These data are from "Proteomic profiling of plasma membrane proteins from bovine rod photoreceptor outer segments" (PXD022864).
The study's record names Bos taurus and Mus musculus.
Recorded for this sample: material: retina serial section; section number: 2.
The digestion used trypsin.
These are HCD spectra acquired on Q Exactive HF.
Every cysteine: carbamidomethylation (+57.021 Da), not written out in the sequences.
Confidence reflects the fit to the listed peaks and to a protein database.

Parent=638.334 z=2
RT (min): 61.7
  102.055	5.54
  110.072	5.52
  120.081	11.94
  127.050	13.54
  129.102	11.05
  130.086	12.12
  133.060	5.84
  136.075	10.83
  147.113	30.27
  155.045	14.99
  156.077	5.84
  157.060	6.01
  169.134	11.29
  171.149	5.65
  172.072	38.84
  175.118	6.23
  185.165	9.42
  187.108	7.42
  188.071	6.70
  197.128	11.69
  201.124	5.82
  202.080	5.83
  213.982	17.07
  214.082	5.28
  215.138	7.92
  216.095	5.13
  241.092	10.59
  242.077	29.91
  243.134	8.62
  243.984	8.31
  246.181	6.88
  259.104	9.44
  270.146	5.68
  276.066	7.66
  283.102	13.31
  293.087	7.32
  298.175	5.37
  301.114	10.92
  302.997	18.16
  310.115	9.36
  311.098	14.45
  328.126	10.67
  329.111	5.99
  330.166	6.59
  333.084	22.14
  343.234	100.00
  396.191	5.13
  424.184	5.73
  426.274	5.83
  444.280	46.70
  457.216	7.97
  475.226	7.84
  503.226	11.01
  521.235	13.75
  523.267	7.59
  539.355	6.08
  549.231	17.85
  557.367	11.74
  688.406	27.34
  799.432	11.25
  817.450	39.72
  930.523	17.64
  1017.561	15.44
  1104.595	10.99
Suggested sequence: GNSSLEMLTPVK, 99%
PTMs: none
Elemental formula: C54H94N14O19S
Matched intensity: 61%
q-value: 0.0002
Protein match: Nuclear protein MDM1 (Mdm1, Q9D067)
Protein positions: 259-270
Residues whose order the peaks leave open: G1-N2, S4-L5
Fragment annotation: 102.055 [imm(E)], 129.102 [y1-H2O], 130.086 [y1-NH3], 147.113 [y1], 155.045 [b2-NH3], 169.134 [internal PV-CO], 172.072 [b2], 197.128 [internal PV], 201.124 [internal SL], 202.080 [internal NS], 215.138 [internal LT], 241.092 [b3-H2O], 242.077 [b3-NH3], 243.134 [internal LE], 246.181 [y2], 259.104 [b3], 298.175 [internal TPV], 328.126 [b4-H2O], 329.111 [b4-NH3], 330.166 [internal SLE], 343.234 [y3], 426.274 [y4-H2O], 444.280 [y4], 539.355 [y5-H2O], 557.367 [y5], 688.406 [y6], 799.432 [y7-H2O], 817.450 [y7], 1017.561 [y9], 1104.595 [y10]